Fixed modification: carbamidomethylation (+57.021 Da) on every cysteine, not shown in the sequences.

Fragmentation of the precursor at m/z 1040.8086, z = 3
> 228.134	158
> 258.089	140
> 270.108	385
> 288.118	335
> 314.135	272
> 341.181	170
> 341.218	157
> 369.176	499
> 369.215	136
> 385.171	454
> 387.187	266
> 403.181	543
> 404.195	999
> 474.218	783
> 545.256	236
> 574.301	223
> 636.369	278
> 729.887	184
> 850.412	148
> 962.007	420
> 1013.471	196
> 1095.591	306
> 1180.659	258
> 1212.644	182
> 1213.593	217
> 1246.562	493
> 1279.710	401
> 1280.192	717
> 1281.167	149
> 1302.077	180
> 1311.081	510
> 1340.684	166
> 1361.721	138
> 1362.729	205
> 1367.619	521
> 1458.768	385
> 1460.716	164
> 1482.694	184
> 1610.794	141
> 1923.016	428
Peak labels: none made
Sequence: no reliable match
Precursor neutral mass: 3119.404 Da

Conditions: The analysed material came from Mus musculus. Experimental condition: strain: E14TG2a embryonic stem cells; material: nuclear extract; genotype: control (no tagged E2F6); treatment: anti-HA immunoprecipitation. The experiment used Q Exactive Plus as its mass spectrometer.